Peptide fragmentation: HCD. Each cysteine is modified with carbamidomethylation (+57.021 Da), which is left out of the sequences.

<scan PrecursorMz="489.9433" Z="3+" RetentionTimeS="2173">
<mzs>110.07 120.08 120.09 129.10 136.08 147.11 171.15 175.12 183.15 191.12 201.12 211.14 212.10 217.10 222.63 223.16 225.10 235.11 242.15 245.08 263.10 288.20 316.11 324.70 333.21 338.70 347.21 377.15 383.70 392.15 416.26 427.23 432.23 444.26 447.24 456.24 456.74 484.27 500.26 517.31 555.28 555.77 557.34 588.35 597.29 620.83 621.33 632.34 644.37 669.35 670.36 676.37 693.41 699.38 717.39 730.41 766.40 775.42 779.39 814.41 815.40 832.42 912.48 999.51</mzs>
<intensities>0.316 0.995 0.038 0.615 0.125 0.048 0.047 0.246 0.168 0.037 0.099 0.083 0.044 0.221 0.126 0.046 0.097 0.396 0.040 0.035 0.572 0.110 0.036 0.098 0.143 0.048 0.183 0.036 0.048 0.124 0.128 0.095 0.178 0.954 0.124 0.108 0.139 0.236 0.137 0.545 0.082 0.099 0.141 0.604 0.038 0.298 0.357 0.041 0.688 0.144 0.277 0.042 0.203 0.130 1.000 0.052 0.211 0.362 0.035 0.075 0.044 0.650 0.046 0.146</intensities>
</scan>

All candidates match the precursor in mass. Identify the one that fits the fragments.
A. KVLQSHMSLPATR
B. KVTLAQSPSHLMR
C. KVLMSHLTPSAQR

KVLQSHMSLPATR, listed as A. Counting the matched b and y ions gives 15 for A, 3 for B and 3 for C.

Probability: 99%
Fragment annotation: 444.26 [y4], 644.37 [y6], 775.42 [y7], 621.33 [y11²⁺ iso1], 110.07 [imm. H], 620.83 [y11²⁺], 670.36 [y12²⁺], 175.12 [y1], 484.27 [precursor-NH3³⁺], 693.41 [b6], 347.21 [y3], 999.51 [y9], 557.34 [y5], 456.74 [y8²⁺], 500.26 [y9²⁺], 222.63 [y4²⁺], 447.24 [b8-H2O²⁺], 456.24 [b8²⁺], 555.77 [y10-NH3²⁺], 427.23 [y4-NH3], 211.14 [b2-NH3], 555.28 [y10-H2O²⁺], 338.70 [b6-NH3²⁺], 912.48 [y8], 676.37 [b6-NH3]